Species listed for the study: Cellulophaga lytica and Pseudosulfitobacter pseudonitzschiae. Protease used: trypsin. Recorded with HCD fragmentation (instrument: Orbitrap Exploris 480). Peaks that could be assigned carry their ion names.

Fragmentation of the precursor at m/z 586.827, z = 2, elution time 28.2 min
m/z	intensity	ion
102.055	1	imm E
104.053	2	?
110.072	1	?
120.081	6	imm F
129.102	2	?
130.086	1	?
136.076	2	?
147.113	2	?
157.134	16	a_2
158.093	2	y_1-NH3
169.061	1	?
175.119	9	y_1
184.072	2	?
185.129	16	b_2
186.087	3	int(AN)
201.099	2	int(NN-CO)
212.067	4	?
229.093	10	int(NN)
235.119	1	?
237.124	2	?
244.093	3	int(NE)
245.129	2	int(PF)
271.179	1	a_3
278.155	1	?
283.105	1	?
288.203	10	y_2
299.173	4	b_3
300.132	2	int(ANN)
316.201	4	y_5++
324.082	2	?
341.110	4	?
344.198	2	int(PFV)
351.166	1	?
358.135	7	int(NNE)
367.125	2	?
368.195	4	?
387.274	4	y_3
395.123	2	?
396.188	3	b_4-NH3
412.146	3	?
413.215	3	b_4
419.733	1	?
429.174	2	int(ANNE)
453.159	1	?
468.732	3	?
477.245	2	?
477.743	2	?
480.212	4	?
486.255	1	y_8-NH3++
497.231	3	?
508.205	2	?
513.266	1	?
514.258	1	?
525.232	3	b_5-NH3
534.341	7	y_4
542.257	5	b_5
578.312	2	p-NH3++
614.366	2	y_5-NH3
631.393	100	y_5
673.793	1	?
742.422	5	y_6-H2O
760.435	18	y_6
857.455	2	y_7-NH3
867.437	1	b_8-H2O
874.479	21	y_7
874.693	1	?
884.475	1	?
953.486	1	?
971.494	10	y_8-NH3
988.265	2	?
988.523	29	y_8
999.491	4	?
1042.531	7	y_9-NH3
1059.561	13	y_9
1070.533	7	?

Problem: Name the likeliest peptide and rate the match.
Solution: LANNEPFVIR
Confidence: 0.99

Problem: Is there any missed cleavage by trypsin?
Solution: Count: 0.

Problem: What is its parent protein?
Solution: Glutamate--tRNA ligase (gltX, F0RHB1, Cellulophaga lytica), residues 154 to 163.